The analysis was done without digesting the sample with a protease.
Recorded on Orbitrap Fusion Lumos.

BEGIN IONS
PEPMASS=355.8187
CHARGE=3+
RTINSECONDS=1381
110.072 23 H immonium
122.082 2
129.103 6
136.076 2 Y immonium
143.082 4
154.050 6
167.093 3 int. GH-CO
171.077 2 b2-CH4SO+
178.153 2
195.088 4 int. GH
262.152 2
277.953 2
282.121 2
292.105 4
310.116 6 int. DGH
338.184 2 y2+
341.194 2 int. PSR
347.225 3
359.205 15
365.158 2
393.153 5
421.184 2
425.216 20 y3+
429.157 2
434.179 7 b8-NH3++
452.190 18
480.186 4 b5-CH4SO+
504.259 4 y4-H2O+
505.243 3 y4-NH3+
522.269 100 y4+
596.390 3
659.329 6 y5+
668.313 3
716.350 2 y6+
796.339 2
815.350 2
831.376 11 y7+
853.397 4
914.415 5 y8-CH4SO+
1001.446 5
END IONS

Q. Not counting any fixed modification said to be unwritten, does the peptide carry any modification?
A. Yes. On the peptide: oxidation on M2.

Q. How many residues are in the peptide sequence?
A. It contains 9 residues.

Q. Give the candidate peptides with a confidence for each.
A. SM(+15.99)DGHPSRY (99%)

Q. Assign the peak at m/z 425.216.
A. The annotation at m/z 425.216 is y3+, which stands for the last 3 residues (SRY), charge 1+.